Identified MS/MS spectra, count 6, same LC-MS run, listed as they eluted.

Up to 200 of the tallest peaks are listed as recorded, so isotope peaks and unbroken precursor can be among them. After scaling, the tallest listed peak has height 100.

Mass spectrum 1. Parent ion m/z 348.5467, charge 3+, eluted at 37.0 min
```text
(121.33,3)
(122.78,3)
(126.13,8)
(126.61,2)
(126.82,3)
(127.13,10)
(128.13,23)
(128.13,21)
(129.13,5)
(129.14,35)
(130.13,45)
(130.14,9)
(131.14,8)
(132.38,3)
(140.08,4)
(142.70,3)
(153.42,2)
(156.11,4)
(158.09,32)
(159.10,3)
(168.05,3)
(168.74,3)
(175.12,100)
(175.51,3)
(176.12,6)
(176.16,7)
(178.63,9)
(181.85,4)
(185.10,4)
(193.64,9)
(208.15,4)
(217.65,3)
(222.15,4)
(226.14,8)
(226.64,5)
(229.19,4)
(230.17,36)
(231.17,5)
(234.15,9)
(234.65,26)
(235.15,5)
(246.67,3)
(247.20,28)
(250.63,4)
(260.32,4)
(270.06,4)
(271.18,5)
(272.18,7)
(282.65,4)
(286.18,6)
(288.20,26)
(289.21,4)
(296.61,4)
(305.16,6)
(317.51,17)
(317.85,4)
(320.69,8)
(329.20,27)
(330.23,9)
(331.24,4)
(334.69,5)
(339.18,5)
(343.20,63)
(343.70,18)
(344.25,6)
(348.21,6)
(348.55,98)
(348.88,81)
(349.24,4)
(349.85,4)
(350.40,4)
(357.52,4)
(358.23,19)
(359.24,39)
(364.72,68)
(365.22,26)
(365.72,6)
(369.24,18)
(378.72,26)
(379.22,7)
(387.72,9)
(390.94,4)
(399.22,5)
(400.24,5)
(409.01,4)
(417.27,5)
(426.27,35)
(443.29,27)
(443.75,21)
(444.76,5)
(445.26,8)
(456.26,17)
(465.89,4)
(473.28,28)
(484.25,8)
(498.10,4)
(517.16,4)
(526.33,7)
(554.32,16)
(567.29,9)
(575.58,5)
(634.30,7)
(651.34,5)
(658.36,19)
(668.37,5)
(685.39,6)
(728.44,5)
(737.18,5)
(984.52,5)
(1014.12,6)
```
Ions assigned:
175.12: y1 +R
288.20: y2 +L
359.24: y3 +A
473.28: y4 +N
658.36: y6 +GQ
193.64: b1^2 +(tmt)-R
443.29: b2 +G
222.15: b2^2
286.18: b3^2 +Q
685.39: b4 +N
343.20: b4^2
378.72: b5^2 +A
158.09: y1-17
271.18: y2-17
456.26: y4-17
426.27: b2-17
554.32: b3-17
668.37: b4-17
334.69: b4-17^2
348.55: precursor^3
230.17: tag ion
126.13: reporter ion
127.13: reporter ion
128.13: reporter ion
128.13: reporter ion
129.13: reporter ion
129.14: reporter ion
130.13: reporter ion
130.14: reporter ion
131.14: reporter ion
159.10: y1-17+i
176.12: y1+i
231.17: tag ion+i
289.21: y2+i
343.70: b4^2+i
348.88: precursor^3+i
379.22: b5^2+i
Possible peptides:
  (tmt)-RGQNALR (confidence 99%)
Modifications: a TMT 6/10/11-plex tag on the N-terminus
Share of listed intensity explained: 61%
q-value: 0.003

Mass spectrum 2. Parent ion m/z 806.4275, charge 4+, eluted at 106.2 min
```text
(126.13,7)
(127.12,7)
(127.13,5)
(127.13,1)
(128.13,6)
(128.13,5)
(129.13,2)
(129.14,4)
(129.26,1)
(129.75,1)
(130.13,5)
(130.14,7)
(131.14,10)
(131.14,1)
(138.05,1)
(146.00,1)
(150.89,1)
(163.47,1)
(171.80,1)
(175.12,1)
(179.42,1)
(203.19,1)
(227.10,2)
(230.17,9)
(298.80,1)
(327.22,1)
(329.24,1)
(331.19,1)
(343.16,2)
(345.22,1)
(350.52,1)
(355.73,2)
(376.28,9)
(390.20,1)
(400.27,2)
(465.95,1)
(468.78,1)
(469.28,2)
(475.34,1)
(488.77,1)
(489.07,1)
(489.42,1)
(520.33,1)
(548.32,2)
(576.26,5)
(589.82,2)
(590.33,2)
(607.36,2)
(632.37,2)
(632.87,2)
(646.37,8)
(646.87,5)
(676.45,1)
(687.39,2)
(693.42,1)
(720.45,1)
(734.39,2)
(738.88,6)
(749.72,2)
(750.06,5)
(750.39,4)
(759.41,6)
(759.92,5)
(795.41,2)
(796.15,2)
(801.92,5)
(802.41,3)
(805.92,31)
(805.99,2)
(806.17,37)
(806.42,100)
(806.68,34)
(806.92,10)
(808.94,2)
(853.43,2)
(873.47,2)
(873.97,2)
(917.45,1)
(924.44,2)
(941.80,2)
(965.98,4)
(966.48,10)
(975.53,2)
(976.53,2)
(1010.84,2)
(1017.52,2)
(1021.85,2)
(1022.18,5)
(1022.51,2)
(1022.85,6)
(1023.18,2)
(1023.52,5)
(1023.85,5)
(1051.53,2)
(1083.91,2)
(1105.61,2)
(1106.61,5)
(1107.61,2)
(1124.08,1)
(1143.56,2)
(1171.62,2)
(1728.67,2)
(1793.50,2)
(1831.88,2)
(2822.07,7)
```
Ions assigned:
376.28: y1 +K(tmt)
475.34: y2 +V
975.53: y6
738.88: y10^2
917.45: y13^2 +EVE
965.98: y14^2 +P
1143.56: y18^2
400.27: b2 +(tmt)-GL
327.22: b4^2 +PR
355.73: b5^2 +G
468.78: b7^2 +PE
589.82: b10^2 +GQG
646.37: b11^2 +L
759.41: b13^2 +PE
808.94: b14^2 +V
873.47: b15^2 +E
1124.08: b19^2
749.72: b19^3
693.42: b5-17
488.77: b8-17^2
801.92: precursor-17^4
806.17: precursor^4
230.17: tag ion
126.13: reporter ion
127.12: reporter ion
127.13: reporter ion
127.13: reporter ion
128.13: reporter ion
128.13: reporter ion
129.13: reporter ion
129.14: reporter ion
130.13: reporter ion
130.14: reporter ion
131.14: reporter ion
131.14: reporter ion
469.28: b7^2+i
590.33: b10^2+i
646.87: b11^2+i
750.06: b19^3+i
750.39: b19^3+2i
759.92: b13^2+i
806.42: precursor^4+i
806.68: precursor^4+2i
873.97: b15^2+i
966.48: y14^2+i
976.53: y6+i
Possible peptides:
  (tmt)-GLPRGPEGQGLPEVETREDEEQNVK(tmt) selected as M+1 (confidence 99%)
Modifications: a TMT 6/10/11-plex tag on the N-terminus and a TMT 6/10/11-plex tag on K25
Share of listed intensity explained: 69%
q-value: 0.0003

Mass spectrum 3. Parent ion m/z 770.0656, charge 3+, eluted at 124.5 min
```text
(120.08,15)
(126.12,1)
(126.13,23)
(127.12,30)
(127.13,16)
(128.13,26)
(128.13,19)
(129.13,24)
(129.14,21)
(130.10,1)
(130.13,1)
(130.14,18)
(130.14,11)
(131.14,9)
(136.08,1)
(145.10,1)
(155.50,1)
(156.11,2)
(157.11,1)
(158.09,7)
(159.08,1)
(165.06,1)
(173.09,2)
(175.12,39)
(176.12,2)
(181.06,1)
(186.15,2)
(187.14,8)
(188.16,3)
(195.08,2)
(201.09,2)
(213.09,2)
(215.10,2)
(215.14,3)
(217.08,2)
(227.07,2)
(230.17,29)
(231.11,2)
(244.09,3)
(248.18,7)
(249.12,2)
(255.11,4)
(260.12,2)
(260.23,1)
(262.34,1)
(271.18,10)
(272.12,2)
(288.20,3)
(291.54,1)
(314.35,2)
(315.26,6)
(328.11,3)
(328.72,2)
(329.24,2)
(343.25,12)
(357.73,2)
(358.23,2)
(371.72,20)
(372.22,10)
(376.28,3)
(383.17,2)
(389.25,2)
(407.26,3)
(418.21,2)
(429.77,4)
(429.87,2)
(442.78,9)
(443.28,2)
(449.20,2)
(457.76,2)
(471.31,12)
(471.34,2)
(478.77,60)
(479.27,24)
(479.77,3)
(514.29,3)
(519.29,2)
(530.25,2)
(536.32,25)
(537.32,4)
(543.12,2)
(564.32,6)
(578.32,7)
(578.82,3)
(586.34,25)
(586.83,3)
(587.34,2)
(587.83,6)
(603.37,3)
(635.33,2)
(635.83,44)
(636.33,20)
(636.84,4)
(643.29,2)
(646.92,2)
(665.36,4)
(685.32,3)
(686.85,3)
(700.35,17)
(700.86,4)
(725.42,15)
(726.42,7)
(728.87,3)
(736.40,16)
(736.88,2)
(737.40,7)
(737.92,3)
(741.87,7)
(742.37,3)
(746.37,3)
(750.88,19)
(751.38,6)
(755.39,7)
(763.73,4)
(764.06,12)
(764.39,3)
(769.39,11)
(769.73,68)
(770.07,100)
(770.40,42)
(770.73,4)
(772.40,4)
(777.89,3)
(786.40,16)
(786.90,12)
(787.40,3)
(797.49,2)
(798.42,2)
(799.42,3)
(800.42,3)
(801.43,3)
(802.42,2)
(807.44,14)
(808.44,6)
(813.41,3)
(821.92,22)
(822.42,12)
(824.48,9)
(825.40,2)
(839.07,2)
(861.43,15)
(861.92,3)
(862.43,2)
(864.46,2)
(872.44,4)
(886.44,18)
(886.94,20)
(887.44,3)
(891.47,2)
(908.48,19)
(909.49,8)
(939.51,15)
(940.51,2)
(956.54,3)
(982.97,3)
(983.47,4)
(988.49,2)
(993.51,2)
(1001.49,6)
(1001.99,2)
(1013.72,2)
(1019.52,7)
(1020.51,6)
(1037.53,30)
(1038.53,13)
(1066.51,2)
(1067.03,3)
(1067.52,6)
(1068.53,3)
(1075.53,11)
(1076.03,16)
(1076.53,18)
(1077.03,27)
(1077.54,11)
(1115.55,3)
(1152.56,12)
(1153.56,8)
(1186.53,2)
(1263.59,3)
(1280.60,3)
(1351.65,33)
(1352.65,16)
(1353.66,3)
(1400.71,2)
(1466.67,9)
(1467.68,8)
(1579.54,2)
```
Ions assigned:
175.12: y1 +R
288.20: y2 +L
389.25: y3 +T
536.32: y4 +F
665.36: y5 +E
736.40: y6 +A
807.44: y7 +A
908.48: y8 +T
1037.53: y9 +E
1152.56: y10 +D
1351.65: y12 +AQ
1466.67: y13 +D
861.43: y15^2 +RV
982.97: y17^2 +QD
343.25: b1 +(tmt)-L
471.31: b2 +Q
586.34: b3 +D
371.72: b4^2 +R
956.54: b6 +VD
478.77: b6^2
514.29: b7^2 +A
578.32: b8^2 +Q
635.83: b9^2 +D
700.35: b10^2 +E
750.88: b11^2 +T
786.40: b12^2 +A
821.92: b13^2 +A
886.44: b14^2 +E
157.11: y1-18
158.09: y1-17
271.18: y2-17
519.29: y4-17
1019.52: y9-18
1263.59: y11-17
725.42: b4-17
824.48: b5-17
939.51: b6-17
741.87: b11-18^2
777.89: b12-17^2
813.41: b13-17^2
1001.49: b16-18^2
315.26: a1
763.73: precursor-18^3
764.06: precursor-17^3
769.73: precursor^3
145.10: int. TA-28
173.09: int. TA
187.14: int. TL-28
201.09: int. AE
215.10: int. VD
215.14: int. TL
231.11: int. FT-18
244.09: int. QD
249.12: int. FT
272.12: int. AAE
449.20: int. AEFT
120.08: F immonium
230.17: tag ion
126.12: reporter ion
126.13: reporter ion
127.12: reporter ion
127.13: reporter ion
128.13: reporter ion
128.13: reporter ion
129.13: reporter ion
129.14: reporter ion
130.13: reporter ion
130.14: reporter ion
130.14: reporter ion
131.14: reporter ion
176.12: y1+i
372.22: b4^2+i
479.27: b6^2+i
479.77: b6^2+2i
537.32: y4+i
578.82: b8^2+i
587.34: b3+i
636.33: b9^2+i
636.84: b9^2+2i
700.86: b10^2+i
726.42: b4-17+i
742.37: b11-18^2+i
751.38: b11^2+i
764.39: precursor-17^3+i
770.07: precursor^3+i
770.40: precursor^3+2i
770.73: precursor^3+3i
786.90: b12^2+i
787.40: b12^2+2i
808.44: y7+i
822.42: b13^2+i
886.94: b14^2+i
887.44: b14^2+2i
909.49: y8+i
940.51: b6-17+i
983.47: y17^2+i
1001.99: b16-18^2+i
1038.53: y9+i
1153.56: y10+i
1352.65: y12+i
1353.66: y12+2i
1467.68: y13+i
Possible peptides:
  (tmt)-LQDRVDAQDETAAEFTLR selected as M+1 (confidence 99%)
Modifications: a TMT 6/10/11-plex tag on the N-terminus
Share of listed intensity explained: 81%
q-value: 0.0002

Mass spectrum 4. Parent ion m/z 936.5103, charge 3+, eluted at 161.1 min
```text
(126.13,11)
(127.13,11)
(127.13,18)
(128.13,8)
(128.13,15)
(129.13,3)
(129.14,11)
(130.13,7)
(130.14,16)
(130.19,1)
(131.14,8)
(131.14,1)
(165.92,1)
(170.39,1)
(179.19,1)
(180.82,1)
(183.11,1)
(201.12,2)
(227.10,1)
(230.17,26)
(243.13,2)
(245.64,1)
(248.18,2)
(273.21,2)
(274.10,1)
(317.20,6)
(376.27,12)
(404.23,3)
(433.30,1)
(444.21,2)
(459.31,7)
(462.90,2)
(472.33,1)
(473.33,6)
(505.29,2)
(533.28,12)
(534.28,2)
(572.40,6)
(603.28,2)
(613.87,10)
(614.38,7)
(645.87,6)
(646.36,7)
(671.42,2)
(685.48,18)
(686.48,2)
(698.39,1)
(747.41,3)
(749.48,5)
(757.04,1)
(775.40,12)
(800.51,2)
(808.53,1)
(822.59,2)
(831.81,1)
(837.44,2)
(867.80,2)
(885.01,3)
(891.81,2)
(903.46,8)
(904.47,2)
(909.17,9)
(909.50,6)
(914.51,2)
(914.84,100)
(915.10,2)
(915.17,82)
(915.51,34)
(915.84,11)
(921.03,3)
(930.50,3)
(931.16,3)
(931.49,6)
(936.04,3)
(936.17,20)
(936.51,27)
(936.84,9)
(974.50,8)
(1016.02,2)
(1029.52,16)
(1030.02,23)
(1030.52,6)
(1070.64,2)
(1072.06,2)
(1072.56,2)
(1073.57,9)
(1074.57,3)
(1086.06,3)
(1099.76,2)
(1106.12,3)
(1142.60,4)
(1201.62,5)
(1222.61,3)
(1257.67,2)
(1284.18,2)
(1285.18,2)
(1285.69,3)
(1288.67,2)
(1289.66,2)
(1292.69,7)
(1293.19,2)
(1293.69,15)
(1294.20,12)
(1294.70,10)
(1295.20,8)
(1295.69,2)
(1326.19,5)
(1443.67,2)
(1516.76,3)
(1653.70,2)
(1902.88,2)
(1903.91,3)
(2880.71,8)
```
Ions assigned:
376.27: y1 +K(tmt)
749.48: y4 +LLM(ox)
645.87: y9^2
317.20: b1 +(tmt)-S
404.23: b2 +S
533.28: b3 +E
646.36: b4 +I
775.40: b5 +E
903.46: b6 +Q
974.50: b7 +A
1073.57: b8 +V
1201.62: b9 +Q
1288.67: b10 +S
1516.76: b12 +LD
1029.52: b17^2
1086.06: b18^2 +L
1142.60: b19^2 +L
459.31: y2-64
572.40: y3-64
685.48: y4-64
800.51: y5-64
1070.64: y8-64
613.87: y9-64^2
1072.06: y17-18^2
505.29: a3
747.41: a5
914.84: precursor-64^3
930.50: precursor-17^3
936.17: precursor^3
444.21: int. QSLD
230.17: tag ion
126.13: reporter ion
127.13: reporter ion
127.13: reporter ion
128.13: reporter ion
128.13: reporter ion
129.13: reporter ion
129.14: reporter ion
130.13: reporter ion
130.14: reporter ion
131.14: reporter ion
131.14: reporter ion
534.28: b3+i
614.38: y9-64^2+i
686.48: y4-64+i
904.47: b6+i
915.17: precursor-64^3+i
915.51: precursor-64^3+2i
915.84: precursor-64^3+3i
936.51: precursor^3+i
936.84: precursor^3+2i
1030.02: b17^2+i
1030.52: b17^2+2i
1072.56: y17-18^2+i
1074.57: b8+i
1289.66: b10+i
Possible peptides:
  (tmt)-SSEIEQAVQSLDRNGVDLLM(ox)K(tmt) selected as M+1 (confidence 99%)
Modifications: a TMT 6/10/11-plex tag on the N-terminus, oxidation on M20 and a TMT 6/10/11-plex tag on K21
Share of listed intensity explained: 79%
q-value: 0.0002

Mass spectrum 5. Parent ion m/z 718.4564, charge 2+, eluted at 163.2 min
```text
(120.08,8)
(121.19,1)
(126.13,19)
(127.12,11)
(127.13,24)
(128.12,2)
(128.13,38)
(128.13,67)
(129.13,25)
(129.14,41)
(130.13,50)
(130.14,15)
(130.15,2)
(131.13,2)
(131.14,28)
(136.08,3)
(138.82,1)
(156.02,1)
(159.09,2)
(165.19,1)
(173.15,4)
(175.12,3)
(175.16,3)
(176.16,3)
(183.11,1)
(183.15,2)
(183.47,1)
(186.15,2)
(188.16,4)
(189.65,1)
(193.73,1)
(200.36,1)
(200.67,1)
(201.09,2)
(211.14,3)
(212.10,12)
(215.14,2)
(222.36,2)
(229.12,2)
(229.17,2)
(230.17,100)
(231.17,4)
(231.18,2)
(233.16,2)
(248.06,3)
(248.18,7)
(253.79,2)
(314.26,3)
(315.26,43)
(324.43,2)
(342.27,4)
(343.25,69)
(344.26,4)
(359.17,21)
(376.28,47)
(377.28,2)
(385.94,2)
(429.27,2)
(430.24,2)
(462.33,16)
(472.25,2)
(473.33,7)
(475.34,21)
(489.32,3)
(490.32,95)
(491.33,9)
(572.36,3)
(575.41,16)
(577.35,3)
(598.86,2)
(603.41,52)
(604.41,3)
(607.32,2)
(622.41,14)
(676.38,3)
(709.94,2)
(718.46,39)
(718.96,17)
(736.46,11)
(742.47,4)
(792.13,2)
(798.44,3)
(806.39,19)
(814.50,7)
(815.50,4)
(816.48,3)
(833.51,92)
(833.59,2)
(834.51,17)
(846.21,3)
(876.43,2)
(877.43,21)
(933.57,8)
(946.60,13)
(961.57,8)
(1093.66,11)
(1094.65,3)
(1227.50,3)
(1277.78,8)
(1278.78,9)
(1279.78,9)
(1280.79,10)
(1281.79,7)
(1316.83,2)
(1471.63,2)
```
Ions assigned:
376.28: y1 +K(tmt)
475.34: y2 +V
622.41: y3 +F
736.46: y4 +N
833.51: y5 +P
946.60: y6 +L
1093.66: y7 +F
343.25: b1 +(tmt)-L
490.32: b2 +F
603.41: b3 +L
814.50: b5 +PN
961.57: b6 +F
604.41: y3-18
816.48: y5-17
315.26: a1
462.33: a2
575.41: a3
933.57: a6
709.94: precursor-17^2
718.46: precursor^2
183.15: int. LP-28
211.14: int. LP
212.10: int. PN
359.17: int. PNF
472.25: int. FLPN
120.08: F immonium
230.17: tag ion
126.13: reporter ion
127.12: reporter ion
127.13: reporter ion
128.12: reporter ion
128.13: reporter ion
128.13: reporter ion
129.13: reporter ion
129.14: reporter ion
130.13: reporter ion
130.14: reporter ion
130.15: reporter ion
131.13: reporter ion
131.14: reporter ion
231.17: tag ion+i
344.26: b1+i
377.28: y1+i
491.33: b2+i
718.96: precursor^2+i
815.50: b5+i
834.51: y5+i
1094.65: y7+i
Possible peptides:
  (tmt)-LFLPNFVK(tmt) (confidence 99%)
Modifications: a TMT 6/10/11-plex tag on the N-terminus and a TMT 6/10/11-plex tag on K8
Share of listed intensity explained: 84%
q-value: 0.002

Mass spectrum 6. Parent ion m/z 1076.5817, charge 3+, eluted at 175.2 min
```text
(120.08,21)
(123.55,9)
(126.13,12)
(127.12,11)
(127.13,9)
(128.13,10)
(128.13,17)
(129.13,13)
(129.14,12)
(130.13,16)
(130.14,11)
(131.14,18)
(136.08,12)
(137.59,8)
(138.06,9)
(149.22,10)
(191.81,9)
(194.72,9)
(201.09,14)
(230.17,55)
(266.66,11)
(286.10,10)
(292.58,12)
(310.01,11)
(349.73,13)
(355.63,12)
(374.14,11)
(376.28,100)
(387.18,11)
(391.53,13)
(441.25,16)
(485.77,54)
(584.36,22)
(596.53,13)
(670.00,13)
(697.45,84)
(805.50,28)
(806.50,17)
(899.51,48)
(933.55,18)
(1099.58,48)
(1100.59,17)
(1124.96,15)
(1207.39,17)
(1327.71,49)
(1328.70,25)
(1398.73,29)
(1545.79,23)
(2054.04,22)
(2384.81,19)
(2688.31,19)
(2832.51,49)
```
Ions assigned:
376.28: y1 +K(tmt)
805.50: y5
933.55: y6 +Q
584.36: b4
697.45: b5 +I
899.51: b7 +SD
1099.58: b9 +AE
1327.71: b11 +LD
1398.73: b12 +A
1545.79: b13 +F
201.09: int. AE
120.08: F immonium
136.08: Y immonium
230.17: tag ion
126.13: reporter ion
127.12: reporter ion
127.13: reporter ion
128.13: reporter ion
128.13: reporter ion
129.13: reporter ion
129.14: reporter ion
130.13: reporter ion
130.14: reporter ion
131.14: reporter ion
806.50: y5+i
1100.59: b9+i
Possible peptides:
  (tmt)-SGPLISDAELDAFLTEQYLQTTNIK(tmt) selected as M+2 (confidence 90%)
Modifications: a TMT 6/10/11-plex tag on the N-terminus and a TMT 6/10/11-plex tag on K25
Share of listed intensity explained: 63%
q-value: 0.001

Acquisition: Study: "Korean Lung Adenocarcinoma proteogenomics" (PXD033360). The sample derives from Homo sapiens. Conditions of this sample: material: lung tissue; clinical group: never-smoker lung adenocarcinoma without EGFR or ALK alteration; extract: tryptic peptides, high-pH reversed-phase fraction, global proteome; fraction: 12. Enzyme: trypsin. The spectra come from Q Exactive, and fragmentation was by HCD.